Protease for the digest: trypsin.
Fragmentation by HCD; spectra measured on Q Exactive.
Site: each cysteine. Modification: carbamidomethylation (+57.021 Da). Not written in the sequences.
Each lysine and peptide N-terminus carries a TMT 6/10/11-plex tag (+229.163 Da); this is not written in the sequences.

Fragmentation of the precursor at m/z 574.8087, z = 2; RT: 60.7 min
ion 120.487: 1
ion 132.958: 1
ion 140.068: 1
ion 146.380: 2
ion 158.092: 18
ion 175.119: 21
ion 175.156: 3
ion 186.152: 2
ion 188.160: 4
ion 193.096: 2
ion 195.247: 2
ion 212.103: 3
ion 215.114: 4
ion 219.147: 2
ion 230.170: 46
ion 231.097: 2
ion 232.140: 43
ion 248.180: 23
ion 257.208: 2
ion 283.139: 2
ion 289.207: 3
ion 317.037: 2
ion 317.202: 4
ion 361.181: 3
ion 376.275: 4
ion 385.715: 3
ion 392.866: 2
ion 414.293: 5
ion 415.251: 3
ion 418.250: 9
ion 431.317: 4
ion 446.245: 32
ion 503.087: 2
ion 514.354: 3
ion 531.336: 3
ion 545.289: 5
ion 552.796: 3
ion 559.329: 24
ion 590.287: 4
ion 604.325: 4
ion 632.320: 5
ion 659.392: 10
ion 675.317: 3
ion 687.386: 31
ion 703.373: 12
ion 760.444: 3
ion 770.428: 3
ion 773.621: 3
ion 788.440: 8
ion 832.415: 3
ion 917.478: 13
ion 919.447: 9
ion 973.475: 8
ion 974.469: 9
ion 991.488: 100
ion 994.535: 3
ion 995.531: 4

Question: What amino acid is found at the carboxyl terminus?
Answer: It is arginine (R).

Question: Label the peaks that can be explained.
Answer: y1 (175.119), y2 (232.140), y3 (361.181), y5 (590.287), y6 (703.373), y7 (832.415), b1 (317.202), b2 (446.245), b3 (559.329), b4 (687.386), b5 (788.440), b6 (917.478), y1-NH3 (158.092), y2-NH3 (215.114), b5-H2O (770.428), a1 (289.207), a2 (418.250), a3 (531.336), a4 (659.392), a5 (760.444), internal TE (231.097), tag ion (230.170)

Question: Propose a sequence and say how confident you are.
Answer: SELQTEGR (prob. 99%)

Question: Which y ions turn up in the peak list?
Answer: y1, y2, y3, y5, y6 and y7.

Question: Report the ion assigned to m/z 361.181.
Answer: That peak, m/z 361.181, is y3: the last 3 residues (EGR), charge 1+.

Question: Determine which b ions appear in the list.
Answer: b1, b2, b3, b4, b5 and b6.

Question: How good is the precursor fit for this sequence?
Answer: A theoretical m/z of 574.8091 puts the error at -0.7 ppm.